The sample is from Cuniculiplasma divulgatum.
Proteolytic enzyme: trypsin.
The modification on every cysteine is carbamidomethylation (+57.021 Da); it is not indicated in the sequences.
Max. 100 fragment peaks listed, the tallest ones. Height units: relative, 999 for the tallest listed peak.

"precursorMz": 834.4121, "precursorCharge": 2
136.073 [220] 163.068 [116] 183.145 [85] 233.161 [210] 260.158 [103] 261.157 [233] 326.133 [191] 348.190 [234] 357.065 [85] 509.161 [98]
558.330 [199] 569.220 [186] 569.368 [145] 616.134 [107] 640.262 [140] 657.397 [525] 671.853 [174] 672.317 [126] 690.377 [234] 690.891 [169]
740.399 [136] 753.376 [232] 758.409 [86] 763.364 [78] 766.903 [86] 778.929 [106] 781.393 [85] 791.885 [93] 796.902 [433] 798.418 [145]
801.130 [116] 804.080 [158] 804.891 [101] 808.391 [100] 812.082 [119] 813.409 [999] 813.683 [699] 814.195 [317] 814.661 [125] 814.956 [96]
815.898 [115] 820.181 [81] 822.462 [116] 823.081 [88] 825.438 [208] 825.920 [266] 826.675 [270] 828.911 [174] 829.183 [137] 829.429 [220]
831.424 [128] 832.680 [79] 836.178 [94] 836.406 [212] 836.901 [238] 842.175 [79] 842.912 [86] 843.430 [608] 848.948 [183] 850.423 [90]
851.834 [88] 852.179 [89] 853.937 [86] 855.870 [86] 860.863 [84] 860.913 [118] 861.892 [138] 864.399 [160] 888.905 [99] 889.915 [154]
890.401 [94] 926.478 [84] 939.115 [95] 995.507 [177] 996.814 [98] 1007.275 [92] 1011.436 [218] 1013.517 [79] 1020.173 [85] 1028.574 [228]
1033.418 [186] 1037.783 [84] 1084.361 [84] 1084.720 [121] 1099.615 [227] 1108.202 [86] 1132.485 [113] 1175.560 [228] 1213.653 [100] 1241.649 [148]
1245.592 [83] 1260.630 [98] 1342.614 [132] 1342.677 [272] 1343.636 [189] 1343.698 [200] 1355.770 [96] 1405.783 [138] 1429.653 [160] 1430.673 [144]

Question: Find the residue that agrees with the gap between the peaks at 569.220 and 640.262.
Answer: The separation is 71.042, consistent with alanine (A) at residue mass 71.037.

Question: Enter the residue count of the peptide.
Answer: A total of 15 residues.

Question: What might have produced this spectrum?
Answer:
* FLSPIVEELANEYSG: high, 99%

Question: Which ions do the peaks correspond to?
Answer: y3 326.13 | y5 569.22 | y6 640.26 | y9 1011.44 | b2 261.16 | b3 348.19 | b5 558.33 | b6 657.40 | b9 1028.57 | b10 1099.62 | b11 1213.65 | b12 1342.68 | a2 233.16 | immonium Y 136.07

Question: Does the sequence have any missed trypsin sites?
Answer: No missed cleavages.

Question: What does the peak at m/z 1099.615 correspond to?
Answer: At m/z 1099.615 the ion is b10, which denotes the first 10 residues (FLSPIVEELA), charge 1+.